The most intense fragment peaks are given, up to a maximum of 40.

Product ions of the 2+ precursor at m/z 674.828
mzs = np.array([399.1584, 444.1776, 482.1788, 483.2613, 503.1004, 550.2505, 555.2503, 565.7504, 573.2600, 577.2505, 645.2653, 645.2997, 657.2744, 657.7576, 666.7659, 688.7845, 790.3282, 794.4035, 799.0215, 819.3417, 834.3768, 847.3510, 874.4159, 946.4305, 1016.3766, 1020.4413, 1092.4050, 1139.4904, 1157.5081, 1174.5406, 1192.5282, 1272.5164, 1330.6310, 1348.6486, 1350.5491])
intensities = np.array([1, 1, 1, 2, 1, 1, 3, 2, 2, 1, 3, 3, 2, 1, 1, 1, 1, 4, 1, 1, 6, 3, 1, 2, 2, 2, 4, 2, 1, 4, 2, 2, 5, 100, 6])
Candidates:
#1 RPEGDYEVLDR 0.90
Modified residues: none | Intensity explained: 68% | Bonds covered: 5 of 10 | Protein match: Golgb1 protein (Golgb1, B2RWW2) | Order not shown by the fragments: P2-D5, Y6-E7, L9-D10
Matched peaks:
- 555.2503: b5
- 794.4035: y6
- 847.3510: b7
- 946.4305: b8
- 1157.5081: b10-NH3
- 1174.5406: b10
- 1192.5282: y10
- 1348.6486: precursor

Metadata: The sample derives from Mus musculus. Sample conditions: material: sperm from caudal epididymis; time: 8 weeks old; multiplexed genotypes: Tmem232 knockout and wild type. Protein cleavage by trypsin. MS instrument: timsTOF Pro. Multiply charged fragments may be listed at their singly charged m/z, since the data were charge-deconvoluted.